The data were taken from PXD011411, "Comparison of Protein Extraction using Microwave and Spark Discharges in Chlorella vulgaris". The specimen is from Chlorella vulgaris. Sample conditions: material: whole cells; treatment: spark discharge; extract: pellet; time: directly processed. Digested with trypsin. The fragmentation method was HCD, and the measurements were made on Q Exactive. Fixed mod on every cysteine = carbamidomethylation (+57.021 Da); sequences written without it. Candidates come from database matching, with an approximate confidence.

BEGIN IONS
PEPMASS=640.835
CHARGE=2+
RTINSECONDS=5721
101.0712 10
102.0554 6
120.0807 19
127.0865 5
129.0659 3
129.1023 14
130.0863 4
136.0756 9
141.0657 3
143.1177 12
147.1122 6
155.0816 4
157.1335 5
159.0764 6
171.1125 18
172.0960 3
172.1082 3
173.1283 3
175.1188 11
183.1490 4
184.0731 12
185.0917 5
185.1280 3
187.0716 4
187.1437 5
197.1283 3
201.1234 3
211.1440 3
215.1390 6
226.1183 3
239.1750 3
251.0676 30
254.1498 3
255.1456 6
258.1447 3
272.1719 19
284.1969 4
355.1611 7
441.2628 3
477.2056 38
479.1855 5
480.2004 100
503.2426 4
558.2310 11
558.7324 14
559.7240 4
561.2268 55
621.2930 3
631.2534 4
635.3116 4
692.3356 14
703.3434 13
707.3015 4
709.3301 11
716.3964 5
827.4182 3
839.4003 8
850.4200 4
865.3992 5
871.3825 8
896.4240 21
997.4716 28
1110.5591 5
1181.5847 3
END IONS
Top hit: VAITGFGSFEPR (confidence 99%)
Calculated mass: 1279.6561 Da
Matched intensity: 27%
Protein match: Uncharacterized protein (D9Q98_005558, A0A9D4TM70)
Position in protein: 84-95
Protein's organism: Chlorella vulgaris
Neutral mass: 1279.655 Da
Matched peaks:
y1 175.1188
y2 272.1719
y5 635.3116
y6 692.3356
y7 839.4003
y8 896.4240
y9 997.4716
y10 1110.5591
y11 1181.5847
b2 171.1125
b3 284.1969
y2-NH3 255.1456
a2 143.1177
E immonium 102.0554
F immonium 120.0807